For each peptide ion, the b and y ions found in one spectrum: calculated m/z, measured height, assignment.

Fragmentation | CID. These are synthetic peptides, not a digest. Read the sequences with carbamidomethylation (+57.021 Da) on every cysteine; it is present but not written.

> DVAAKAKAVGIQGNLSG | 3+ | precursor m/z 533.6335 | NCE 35
1242.716 ... 0.01 = y13,
1209.695 ... 0.01 = b13,
1152.674 ... 0.01 = b12,
1114.621 ... 0.01 = y12,
1043.584 ... 0.01 = y11,
1024.615 ... 0.01 = b11,
915.489 ... 0.01 = y10,
911.531 ... 0.01 = b10,
854.509 ... 0.01 = b9,
844.452 ... 0.01 = y9,
762.431 ... 0.13 = b16²⁺,
755.441 ... 0.01 = b8,
745.384 ... 0.02 = y8,
742.433 ... 0.01 = y16²⁺,
718.915 ... 1.00 = b15²⁺,
692.899 ... 0.61 = y15²⁺,
688.362 ... 0.02 = y7,
684.404 ... 0.15 = b7,
662.373 ... 0.18 = b14²⁺,
657.380 ... 0.08 = y14²⁺,
621.862 ... 0.02 = y13²⁺,
605.351 ... 0.04 = b13²⁺,
576.840 ... 0.07 = b12²⁺,
575.278 ... 0.03 = y6,
557.814 ... 0.02 = y12²⁺,
556.309 ... 0.03 = b6,
522.296 ... 0.25 = y11²⁺,
512.811 ... 0.07 = b11²⁺,
485.272 ... 0.04 = b5,
456.269 ... 0.06 = b10²⁺,
447.220 ... 0.04 = y5,
427.758 ... 0.03 = b9²⁺,
390.198 ... 0.01 = y4,
378.224 ... 0.01 = b8²⁺,
357.177 ... 0.02 = b4,
342.706 ... 0.01 = b7²⁺,
286.140 ... 0.03 = b3,
278.658 ... 0.01 = b6²⁺,
276.155 ... 0.02 = y3,
243.140 ... 0.01 = b5²⁺,
215.103 ... 0.11 = b2,
163.071 ... 0.07 = y2

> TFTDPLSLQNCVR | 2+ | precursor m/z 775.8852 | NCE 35
1376.651 ... 0.10 = b12,
1302.647 ... 0.18 = y11,
1277.583 ... 0.04 = b11,
1201.599 ... 0.16 = y10,
1117.552 ... 0.19 = b10,
1086.572 ... 1.00 = y9,
1003.509 ... 0.15 = b9,
989.520 ... 0.08 = y8,
876.436 ... 0.54 = y7,
875.451 ... 0.23 = b8,
789.404 ... 0.22 = y6,
762.367 ... 0.26 = b7,
725.361 ... 0.14 = y12²⁺,
676.320 ... 0.48 = y5,
675.335 ... 0.34 = b6,
651.827 ... 0.42 = y11²⁺,
601.303 ... 0.10 = y10²⁺,
562.251 ... 0.05 = b5,
548.261 ... 0.37 = y4,
543.790 ... 0.45 = y9²⁺,
495.263 ... 0.03 = y8²⁺,
465.198 ... 0.23 = b4,
434.218 ... 0.08 = y3,
395.205 ... 0.03 = y6²⁺,
350.171 ... 0.04 = b3,
274.187 ... 0.05 = y2,
249.123 ... 0.08 = b2

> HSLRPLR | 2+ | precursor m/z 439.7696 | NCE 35
741.473 ... 0.18 = y6,
704.420 ... 1.00 = b6,
654.441 ... 0.19 = y5,
591.336 ... 0.06 = b5,
541.357 ... 0.09 = y4,
494.283 ... 0.43 = b4,
385.256 ... 0.70 = y3,
371.240 ... 0.38 = y6²⁺,
352.714 ... 0.28 = b6²⁺,
338.182 ... 0.08 = b3,
327.724 ... 0.24 = y5²⁺,
296.172 ... 0.24 = b5²⁺,
288.203 ... 0.07 = y2,
271.182 ... 0.04 = y4²⁺,
225.098 ... 0.46 = b2,
175.119 ... 0.89 = y1

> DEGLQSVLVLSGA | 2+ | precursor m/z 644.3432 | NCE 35
1198.631 ... 0.01 = b12,
1172.652 ... 0.01 = y12,
1141.610 ... 0.18 = b11,
1054.578 ... 0.91 = b10,
1043.609 ... 0.03 = y11,
986.588 ... 0.02 = y10,
941.494 ... 1.00 = b9,
873.504 ... 0.12 = y9,
842.425 ... 0.59 = b8,
745.445 ... 0.34 = y8,
729.341 ... 0.68 = b7,
658.413 ... 0.09 = y7,
630.273 ... 0.28 = b6,
559.345 ... 0.87 = y6,
543.241 ... 0.55 = b5,
446.261 ... 0.43 = y5,
415.182 ... 0.10 = b4,
347.193 ... 0.55 = y4,
302.098 ... 0.06 = b3,
245.077 ... 0.04 = b2,
234.108 ... 0.27 = y3

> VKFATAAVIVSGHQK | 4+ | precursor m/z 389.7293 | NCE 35
901.551 ... 0.01 = b9,
867.505 ... 0.01 = y8,
788.466 ... 0.05 = b8,
768.436 ... 0.01 = y7,
689.398 ... 0.14 = b7,
655.352 ... 0.10 = y6,
641.369 ... 0.01 = b13²⁺,
618.361 ... 0.14 = b6,
591.336 ... 0.01 = y12²⁺,
556.284 ... 0.48 = y5,
555.817 ... 0.05 = y11²⁺,
547.324 ... 0.12 = b5,
544.329 ... 0.04 = b11²⁺,
505.293 ... 0.32 = y10²⁺,
486.281 ... 0.28 = y14³⁺,
470.602 ... 0.13 = b14³⁺,
469.775 ... 0.85 = y9²⁺,
469.252 ... 0.04 = y4,
451.279 ... 0.04 = b9²⁺,
446.276 ... 0.09 = b4,
443.582 ... 0.12 = y13³⁺,
434.256 ... 1.00 = y8²⁺,
412.230 ... 0.01 = y3,
394.737 ... 0.01 = b8²⁺,
384.722 ... 0.07 = y7²⁺,
375.239 ... 0.06 = b3,
370.880 ... 0.45 = y11³⁺,
345.203 ... 0.18 = b7²⁺,
337.198 ... 0.26 = y10³⁺,
328.180 ... 0.37 = y6²⁺,
313.519 ... 0.31 = y9³⁺,
309.684 ... 0.15 = b6²⁺,
289.840 ... 0.36 = y8³⁺,
278.646 ... 0.09 = y5²⁺,
275.171 ... 0.11 = y2,
274.166 ... 0.12 = b5²⁺,
256.817 ... 0.08 = y7³⁺,
235.130 ... 0.04 = y4²⁺,
228.171 ... 0.03 = b2,
223.642 ... 0.01 = b4²⁺,
219.122 ... 0.03 = y6³⁺,
188.123 ... 0.01 = b3²⁺,
186.099 ... 0.04 = y5³⁺,
157.089 ... 0.01 = y4³⁺,
147.113 ... 0.04 = y1,
138.089 ... 0.01 = y2²⁺,
138.082 ... 0.01 = y3³⁺,
114.589 ... 0.01 = b2²⁺

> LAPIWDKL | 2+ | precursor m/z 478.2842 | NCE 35
842.477 ... 0.01 = y7,
824.466 ... 0.02 = b7,
771.440 ... 0.27 = y6,
696.372 ... 0.01 = b6,
674.387 ... 0.01 = y5,
581.345 ... 0.01 = b5,
561.303 ... 0.02 = y4,
421.742 ... 0.01 = y7²⁺,
412.737 ... 0.02 = b7²⁺,
395.265 ... 0.01 = b4,
386.224 ... 1.00 = y6²⁺,
375.224 ... 0.01 = y3,
337.697 ... 0.01 = y5²⁺,
282.181 ... 0.01 = b3,
281.155 ... 0.01 = y4²⁺,
260.197 ... 0.01 = y2,
185.128 ... 0.08 = b2

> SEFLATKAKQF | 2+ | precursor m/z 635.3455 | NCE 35
1104.605 ... 0.01 = b10,
1053.609 ... 0.07 = y9,
976.546 ... 0.67 = b9,
906.541 ... 0.23 = y8,
848.451 ... 0.23 = b8,
793.457 ... 0.72 = y7,
777.414 ... 0.09 = b7,
722.420 ... 0.50 = y6,
649.319 ... 0.06 = b6,
621.372 ... 0.23 = y5,
591.830 ... 0.02 = y10²⁺,
552.806 ... 1.00 = b10²⁺,
548.271 ... 0.12 = b5,
527.308 ... 0.79 = y9²⁺,
493.277 ... 0.17 = y4,
488.777 ... 0.04 = b9²⁺,
477.234 ... 0.12 = b4,
453.774 ... 0.11 = y8²⁺,
422.240 ... 0.10 = y3,
397.232 ... 0.03 = y7²⁺,
389.211 ... 0.01 = b7²⁺,
364.150 ... 0.48 = b3,
361.713 ... 0.01 = y6²⁺,
311.190 ... 0.01 = y5²⁺,
294.145 ... 0.16 = y2,
217.082 ... 0.17 = b2

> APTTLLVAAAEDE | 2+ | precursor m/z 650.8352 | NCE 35
1153.610 ... 0.09 = b12,
1038.583 ... 0.23 = b11,
1031.526 ... 0.01 = y10,
930.478 ... 0.02 = y9,
909.540 ... 0.27 = b10,
838.503 ... 0.69 = b9,
817.394 ... 0.17 = y8,
767.466 ... 0.25 = b8,
704.310 ... 0.20 = y7,
696.429 ... 1.00 = b7,
605.241 ... 0.97 = y6,
597.361 ... 0.23 = b6,
534.204 ... 0.21 = y5,
484.277 ... 0.11 = b5,
463.167 ... 0.45 = y4,
392.130 ... 0.10 = y3,
371.193 ... 0.01 = b4,
270.145 ... 0.01 = b3,
263.087 ... 0.14 = y2

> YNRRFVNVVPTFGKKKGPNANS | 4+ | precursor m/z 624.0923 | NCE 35
1346.733 ... 0.01 = b11,
1345.722 ... 0.01 = y13,
1248.670 ... 0.01 = y12,
1165.646 ... 0.01 = y21²⁺,
1148.632 ... 0.01 = b9,
1147.622 ... 0.01 = y11,
1137.635 ... 0.01 = b20²⁺,
1108.624 ... 0.01 = y20²⁺,
1030.574 ... 0.01 = y19²⁺,
1000.553 ... 0.05 = y10,
996.568 ... 0.04 = b17²⁺,
968.057 ... 0.03 = b16²⁺,
952.523 ... 0.03 = y18²⁺,
950.495 ... 0.03 = b7,
943.532 ... 0.07 = y9,
839.962 ... 0.77 = b14²⁺,
836.453 ... 0.05 = b6,
829.455 ... 0.16 = y16²⁺,
815.437 ... 0.24 = y8,
796.773 ... 0.14 = b21³⁺,
775.915 ... 1.00 = b13²⁺,
772.433 ... 0.12 = y15²⁺,
758.759 ... 0.48 = b20³⁺,
747.404 ... 0.79 = b12²⁺,
737.384 ... 0.17 = b5,
735.080 ... 0.70 = b19³⁺,
687.385 ... 0.32 = y19³⁺,
687.342 ... 0.32 = y7,
673.870 ... 0.86 = b11²⁺,
673.365 ... 0.86 = y13²⁺,
664.715 ... 0.98 = b17³⁺,
645.707 ... 0.41 = b16³⁺,
635.351 ... 0.02 = y18³⁺,
603.009 ... 0.67 = b15³⁺,
590.316 ... 0.16 = b4,
586.328 ... 0.12 = y17³⁺,
574.820 ... 0.77 = b9²⁺,
560.311 ... 0.31 = b14³⁺,
559.247 ... 0.23 = y6,
553.306 ... 0.20 = y16³⁺,
525.286 ... 0.36 = b8²⁺,
515.291 ... 0.13 = y15³⁺,
502.226 ... 0.07 = y5,
482.268 ... 0.04 = y14³⁺,
475.751 ... 0.17 = b7²⁺,
472.270 ... 0.05 = y9²⁺,
449.582 ... 0.05 = b11³⁺,
449.246 ... 0.05 = y13³⁺,
434.215 ... 0.10 = b3,
418.730 ... 0.02 = b6²⁺,
408.222 ... 0.08 = y8²⁺,
405.173 ... 0.02 = y4,
383.549 ... 0.02 = b9³⁺,
383.212 ... 0.02 = y11³⁺,
369.196 ... 0.05 = b5²⁺,
350.526 ... 0.03 = b8³⁺,
344.175 ... 0.05 = y7²⁺,
334.189 ... 0.01 = y10³⁺,
315.182 ... 0.01 = y9³⁺,
295.662 ... 0.04 = b4²⁺,
291.130 ... 0.01 = y3,
278.114 ... 0.01 = b2,
272.484 ... 0.01 = y8³⁺,
246.466 ... 0.02 = b5³⁺,
220.093 ... 0.03 = y2

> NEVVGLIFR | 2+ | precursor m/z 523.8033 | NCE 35
932.556 ... 0.01 = y8,
872.488 ... 0.02 = b8,
803.514 ... 0.61 = y7,
725.419 ... 0.09 = b7,
704.445 ... 1.00 = y6,
612.335 ... 0.09 = b6,
605.377 ... 0.71 = y5,
548.355 ... 0.06 = y4,
499.251 ... 0.03 = b5,
466.782 ... 0.01 = y8²⁺,
442.230 ... 0.33 = b4,
435.271 ... 0.17 = y3,
402.261 ... 0.01 = y7²⁺,
352.726 ... 0.01 = y6²⁺,
343.161 ... 0.70 = b3,
322.187 ... 0.13 = y2,
303.192 ... 0.01 = y5²⁺,
274.681 ... 0.01 = y4²⁺,
244.093 ... 0.35 = b2,
175.119 ... 0.01 = y1

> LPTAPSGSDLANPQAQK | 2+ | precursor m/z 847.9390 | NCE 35
1581.787 ... 0.01 = y16,
1548.765 ... 0.02 = b16,
1484.734 ... 0.09 = y15,
1420.707 ... 0.03 = b15,
1383.686 ... 0.08 = y14,
1349.670 ... 0.02 = b14,
1312.649 ... 1.00 = y13,
1221.611 ... 0.01 = b13,
1215.596 ... 0.10 = y12,
1128.564 ... 0.11 = y11,
1124.558 ... 0.19 = b12,
1071.543 ... 0.07 = y10,
1010.515 ... 0.07 = b11,
984.511 ... 0.08 = y9,
939.478 ... 0.03 = b10,
869.484 ... 0.15 = y8,
826.394 ... 0.10 = b9,
791.397 ... 0.33 = y16²⁺,
756.400 ... 0.14 = y7,
742.871 ... 0.05 = y15²⁺,
711.367 ... 0.05 = b8,
692.347 ... 0.16 = y14²⁺,
685.363 ... 0.20 = y6,
656.828 ... 0.28 = y13²⁺,
624.335 ... 0.01 = b7,
608.302 ... 0.01 = y12²⁺,
571.320 ... 0.41 = y5,
567.314 ... 0.02 = b6,
536.275 ... 0.02 = y10²⁺,
492.759 ... 0.01 = y9²⁺,
480.282 ... 0.01 = b5,
474.267 ... 0.01 = y4,
435.246 ... 0.01 = y8²⁺,
383.229 ... 0.11 = b4,
346.208 ... 0.05 = y3,
312.192 ... 0.03 = b3,
275.171 ... 0.01 = y2

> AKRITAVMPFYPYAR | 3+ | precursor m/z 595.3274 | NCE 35
1278.703 ... 0.01 = b11,
1143.566 ... 0.01 = y9,
1115.639 ... 0.01 = b10,
1044.497 ... 0.03 = y8,
968.571 ... 0.01 = b9,
913.457 ... 0.66 = y7,
871.518 ... 0.67 = b8,
816.404 ... 0.11 = y6,
805.432 ... 0.01 = b14²⁺,
792.921 ... 0.01 = y13²⁺,
740.478 ... 0.18 = b7,
714.871 ... 0.01 = y12²⁺,
688.381 ... 0.16 = b12²⁺,
669.336 ... 0.28 = y5,
658.329 ... 0.01 = y11²⁺,
639.855 ... 0.43 = b11²⁺,
607.805 ... 0.01 = y10²⁺,
572.286 ... 0.02 = y9²⁺,
570.372 ... 0.02 = b5,
558.323 ... 0.18 = b10²⁺,
522.752 ... 0.16 = y8²⁺,
506.272 ... 0.39 = y4,
484.789 ... 0.09 = b9²⁺,
469.325 ... 0.01 = b4,
457.232 ... 1.00 = y7²⁺,
436.263 ... 0.54 = b8²⁺,
409.219 ... 0.03 = y3,
370.742 ... 0.05 = b7²⁺,
335.171 ... 0.04 = y5²⁺,
321.208 ... 0.01 = b6²⁺,
253.640 ... 0.03 = y4²⁺,
246.156 ... 0.01 = y2,
235.166 ... 0.01 = b4²⁺,
205.113 ... 0.01 = y3²⁺,
200.139 ... 0.01 = b2,
175.119 ... 0.01 = y1

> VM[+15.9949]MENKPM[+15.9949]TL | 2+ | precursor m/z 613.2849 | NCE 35
1126.494 ... 0.01 = y9,
1094.468 ... 0.01 = b9,
993.420 ... 0.17 = b8,
979.459 ... 1.00 = y8,
848.418 ... 0.20 = y7,
846.385 ... 0.01 = b7,
749.332 ... 0.18 = b6,
719.376 ... 0.26 = y6,
621.237 ... 0.12 = b5,
563.751 ... 0.22 = y9²⁺,
547.738 ... 0.39 = b9²⁺,
507.194 ... 0.21 = b4,
497.214 ... 0.11 = b8²⁺,
490.233 ... 0.04 = y8²⁺,
477.238 ... 0.26 = y4,
424.713 ... 0.01 = y7²⁺,
423.696 ... 0.01 = b7²⁺,
380.185 ... 0.02 = y3,
378.152 ... 0.20 = b3,
375.170 ... 0.03 = b6²⁺,
360.191 ... 0.01 = y6²⁺,
303.170 ... 0.01 = y5²⁺,
247.111 ... 0.32 = b2,
233.150 ... 0.09 = y2

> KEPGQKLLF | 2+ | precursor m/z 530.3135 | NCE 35
931.525 ... 0.14 = y8,
894.541 ... 0.03 = b8,
802.482 ... 1.00 = y7,
781.457 ... 0.07 = b7,
705.429 ... 0.02 = y6,
668.373 ... 0.05 = b6,
648.408 ... 0.01 = y5,
540.278 ... 0.07 = b5,
520.349 ... 0.08 = y4,
466.266 ... 0.02 = y8²⁺,
447.774 ... 0.52 = b8²⁺,
412.219 ... 0.02 = b4,
401.745 ... 0.11 = y7²⁺,
392.254 ... 0.01 = y3,
391.232 ... 0.05 = b7²⁺,
355.198 ... 0.04 = b3,
353.218 ... 0.01 = y6²⁺,
334.690 ... 0.01 = b6²⁺,
279.170 ... 0.08 = y2,
258.145 ... 0.09 = b2,
166.086 ... 0.03 = y1